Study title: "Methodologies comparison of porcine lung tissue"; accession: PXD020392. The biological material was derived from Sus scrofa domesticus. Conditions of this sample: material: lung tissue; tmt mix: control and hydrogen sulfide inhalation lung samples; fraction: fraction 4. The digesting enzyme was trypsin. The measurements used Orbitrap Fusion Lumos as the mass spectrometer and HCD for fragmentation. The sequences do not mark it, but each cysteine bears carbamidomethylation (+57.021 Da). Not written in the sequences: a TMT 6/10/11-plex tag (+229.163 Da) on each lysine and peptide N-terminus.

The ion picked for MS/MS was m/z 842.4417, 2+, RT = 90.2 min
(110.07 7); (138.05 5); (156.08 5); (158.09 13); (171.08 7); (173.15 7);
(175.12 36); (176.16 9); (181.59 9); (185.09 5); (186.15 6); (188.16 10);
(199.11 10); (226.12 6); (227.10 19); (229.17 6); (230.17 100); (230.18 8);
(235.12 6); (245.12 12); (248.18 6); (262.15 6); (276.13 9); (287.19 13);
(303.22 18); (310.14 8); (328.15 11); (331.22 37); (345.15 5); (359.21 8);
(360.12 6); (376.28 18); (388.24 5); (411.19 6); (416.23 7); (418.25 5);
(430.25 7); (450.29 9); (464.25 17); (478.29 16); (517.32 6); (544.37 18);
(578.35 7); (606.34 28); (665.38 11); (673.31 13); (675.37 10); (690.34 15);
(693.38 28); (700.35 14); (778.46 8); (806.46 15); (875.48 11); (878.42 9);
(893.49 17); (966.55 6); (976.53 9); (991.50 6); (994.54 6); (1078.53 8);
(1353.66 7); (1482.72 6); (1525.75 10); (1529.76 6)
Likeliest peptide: TFQSLSTPETTSR
ID confidence: 99%
Molecular formula: C69[13C]4H119N18[15N]O26 | Calculated monoisotopic mass: 1682.8678 Da | Cleavages seen: 10 of 12 | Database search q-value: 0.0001 | Protein match: Cilia- and flagella-associated protein 300 (CFAP300, F1SV73) | Residues: 21-33
Marked peaks:
(110.07 7) (?); (138.05 5) (?); (156.08 5) (?); (158.09 13) (y1-NH3); (171.08 7) (?); (173.15 7) (?);
(175.12 36) (y1); (176.16 9) (?); (181.59 9) (?); (185.09 5) (?); (186.15 6) (?); (188.16 10) (?);
(199.11 10) (int(TP)); (226.12 6) (?); (227.10 19) (int(PE)); (229.17 6) (?); (230.17 100) (tag ion); (230.18 8) (?);
(235.12 6) (?); (245.12 12) (y2-NH3); (248.18 6) (?); (262.15 6) (y2); (276.13 9) (int(FQ)); (287.19 13) (?);
(303.22 18) (a1); (310.14 8) (int(TPE-H2O)); (328.15 11) (int(TPE)); (331.22 37) (b1); (345.15 5) (?); (359.21 8) (?);
(360.12 6) (?); (376.28 18) (?); (388.24 5) (?); (411.19 6) (?); (416.23 7) (?); (418.25 5) (?);
(430.25 7) (?); (450.29 9) (a2); (464.25 17) (y4); (478.29 16) (b2); (517.32 6) (?); (544.37 18) (?);
(578.35 7) (a3); (606.34 28) (b3); (665.38 11) (a4); (673.31 13) (y6-NH3); (675.37 10) (b4-H2O); (690.34 15) (y6);
(693.38 28) (b4); (700.35 14) (?); (778.46 8) (a5); (806.46 15) (b5); (875.48 11) (b6-H2O); (878.42 9) (y8);
(893.49 17) (b6); (966.55 6) (a7); (976.53 9) (b7-H2O); (991.50 6) (y9); (994.54 6) (b7); (1078.53 8) (y10);
(1353.66 7) (y12); (1482.72 6) (?); (1525.75 10) (?); (1529.76 6) (?)